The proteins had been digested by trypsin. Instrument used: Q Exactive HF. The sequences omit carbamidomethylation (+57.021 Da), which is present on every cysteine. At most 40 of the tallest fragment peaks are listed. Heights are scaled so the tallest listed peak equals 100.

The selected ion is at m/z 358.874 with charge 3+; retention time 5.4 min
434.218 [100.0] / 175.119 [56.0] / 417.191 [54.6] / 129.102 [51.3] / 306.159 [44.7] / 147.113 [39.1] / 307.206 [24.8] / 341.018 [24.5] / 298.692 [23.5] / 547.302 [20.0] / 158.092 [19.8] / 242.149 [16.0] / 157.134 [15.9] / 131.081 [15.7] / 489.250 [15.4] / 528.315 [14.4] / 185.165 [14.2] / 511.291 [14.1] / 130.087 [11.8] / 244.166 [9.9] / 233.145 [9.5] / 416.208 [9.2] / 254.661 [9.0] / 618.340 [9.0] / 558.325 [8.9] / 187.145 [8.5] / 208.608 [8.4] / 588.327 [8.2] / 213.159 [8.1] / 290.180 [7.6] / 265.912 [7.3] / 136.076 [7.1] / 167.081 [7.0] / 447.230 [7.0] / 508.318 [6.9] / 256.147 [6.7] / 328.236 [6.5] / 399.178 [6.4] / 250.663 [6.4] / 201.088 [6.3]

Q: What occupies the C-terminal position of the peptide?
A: R = arginine.

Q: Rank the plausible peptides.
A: KKAEALQMR [99%]

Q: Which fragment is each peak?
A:
* 129.102 = b2(2+)
* 158.092 = y1-NH3
* 175.119 = y1
* 201.088 = AE internal
* 242.149 = LQ internal
* 256.147 = b5-NH3(2+)
* 306.159 = y2
* 328.236 = b3
* 416.208 = y3-H2O
* 417.191 = y3-NH3
* 434.218 = y3
* 511.291 = b5-NH3
* 528.315 = b5
* 547.302 = y4
* 618.340 = y5

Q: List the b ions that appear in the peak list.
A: b2, b3 and b5.

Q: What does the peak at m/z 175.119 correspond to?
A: m/z 175.119: y1, the last residue (R), charge 1+.